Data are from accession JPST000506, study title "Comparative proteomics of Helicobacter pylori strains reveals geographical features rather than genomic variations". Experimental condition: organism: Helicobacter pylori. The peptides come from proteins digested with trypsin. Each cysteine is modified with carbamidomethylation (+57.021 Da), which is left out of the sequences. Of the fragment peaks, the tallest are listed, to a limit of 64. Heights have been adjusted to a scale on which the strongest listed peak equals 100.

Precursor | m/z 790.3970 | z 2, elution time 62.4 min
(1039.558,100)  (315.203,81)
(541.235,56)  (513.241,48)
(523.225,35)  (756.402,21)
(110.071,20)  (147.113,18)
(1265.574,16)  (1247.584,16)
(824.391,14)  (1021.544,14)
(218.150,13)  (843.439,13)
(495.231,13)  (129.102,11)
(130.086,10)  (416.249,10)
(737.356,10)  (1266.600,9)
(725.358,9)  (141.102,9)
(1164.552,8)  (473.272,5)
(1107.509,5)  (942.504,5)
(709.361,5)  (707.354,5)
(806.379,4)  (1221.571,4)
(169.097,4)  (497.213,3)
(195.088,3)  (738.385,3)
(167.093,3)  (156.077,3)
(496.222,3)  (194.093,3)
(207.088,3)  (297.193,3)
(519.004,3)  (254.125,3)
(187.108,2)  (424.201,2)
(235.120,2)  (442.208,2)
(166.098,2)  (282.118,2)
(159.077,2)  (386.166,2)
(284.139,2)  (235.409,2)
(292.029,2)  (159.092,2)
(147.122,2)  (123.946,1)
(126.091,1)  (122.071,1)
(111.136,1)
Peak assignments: 147.113 is y1 +K, 218.150 is y2 +A, 315.203 is y3 +P, 416.249 is y4 +T, 473.272 is y5 +G, 756.402 is y7 +PW, 843.439 is y8 +S, 942.504 is y9 +V, 1039.558 is y10 +P, 159.077 is b2 +TG, 541.235 is b6, 737.356 is b8 +PV, 824.391 is b9 +S, 1107.509 is b11 +PW, 1164.552 is b12 +G, 1265.574 is b13 +T, 129.102 is y1-H2O, 130.086 is y1-NH3, 297.193 is y3-H2O, 738.385 is y7-H2O, 1021.544 is y10-H2O, 386.166 is b5-H2O, 523.225 is b6-H2O, 806.379 is b9-H2O, 1247.584 is b13-H2O, 513.241 is a6, 709.361 is a8, 141.102 is int. PA-CO, 167.093 is int. GH-CO, 169.097 is int. PA, 187.108 is int. VS, 195.088 is int. GH, 235.120 is int. HP, 282.118 is int. SGH, 284.139 is int. PW, 442.208 is int. PWGT, 110.071 is H immonium, 159.092 is W immonium
Interpretation: TGTSGHPVSPWGTPAK
Est. probability: 99%
Elemental formula: C70H106N20O22
Monoisotopic mass: 1578.7791 Da
Mass error: +0.2 ppm
Intensity explained: 89%
Bond coverage: 10 of 15
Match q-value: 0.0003
Protein match: Large ribosomal subunit protein uL2 (rplB, P56030)
Protein positions: 240-255